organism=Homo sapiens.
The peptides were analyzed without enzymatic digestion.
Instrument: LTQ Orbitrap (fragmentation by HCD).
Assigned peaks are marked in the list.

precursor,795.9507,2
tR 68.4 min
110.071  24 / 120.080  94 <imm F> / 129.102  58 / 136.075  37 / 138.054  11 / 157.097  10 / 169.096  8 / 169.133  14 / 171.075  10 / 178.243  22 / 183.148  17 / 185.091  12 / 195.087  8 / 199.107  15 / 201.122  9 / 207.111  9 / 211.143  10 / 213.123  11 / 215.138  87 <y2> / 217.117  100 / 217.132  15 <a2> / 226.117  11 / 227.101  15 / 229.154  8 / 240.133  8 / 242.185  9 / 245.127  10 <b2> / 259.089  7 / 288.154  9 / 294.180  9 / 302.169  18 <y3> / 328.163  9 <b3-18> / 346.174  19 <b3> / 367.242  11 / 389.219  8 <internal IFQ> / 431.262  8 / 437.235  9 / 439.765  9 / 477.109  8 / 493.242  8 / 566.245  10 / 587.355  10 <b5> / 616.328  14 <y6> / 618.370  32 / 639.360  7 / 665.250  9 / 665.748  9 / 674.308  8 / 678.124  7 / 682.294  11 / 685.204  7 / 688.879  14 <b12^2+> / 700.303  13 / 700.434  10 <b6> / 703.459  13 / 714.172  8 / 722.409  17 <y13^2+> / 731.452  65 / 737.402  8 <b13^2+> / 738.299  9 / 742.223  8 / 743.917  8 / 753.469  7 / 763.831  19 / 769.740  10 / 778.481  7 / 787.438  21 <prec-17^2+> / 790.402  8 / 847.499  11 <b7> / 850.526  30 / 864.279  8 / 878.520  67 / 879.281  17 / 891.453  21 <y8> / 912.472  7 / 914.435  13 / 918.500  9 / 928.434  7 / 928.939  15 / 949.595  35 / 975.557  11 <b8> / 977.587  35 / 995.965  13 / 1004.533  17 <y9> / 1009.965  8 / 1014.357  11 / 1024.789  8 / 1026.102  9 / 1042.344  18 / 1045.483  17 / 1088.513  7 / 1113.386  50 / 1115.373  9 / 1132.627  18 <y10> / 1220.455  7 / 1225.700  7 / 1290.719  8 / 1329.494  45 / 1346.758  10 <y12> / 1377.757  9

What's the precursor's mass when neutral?
Neutral mass = 2 × (m/z − 1.00728) = 1589.887 Da.

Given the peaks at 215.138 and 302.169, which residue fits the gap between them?
Here the gap is 87.031, a match for serine (S) with its residue mass of 87.032.

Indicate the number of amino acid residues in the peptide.
14 residues long.

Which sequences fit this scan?
1) FPTIKIFQKGESPV, 99%

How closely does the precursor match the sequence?
m/z calculated: 795.9481. Resulting error: +3.2 ppm.

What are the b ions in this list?
b2, b3, b5, b6, b7, b8, b12 and b13.

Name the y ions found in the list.
y2, y3, y6, y8, y9, y10, y12 and y13.

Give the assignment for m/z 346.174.
You are looking at b3 at m/z 346.174, which corresponds to the first 3 residues (FPT), charge 1+.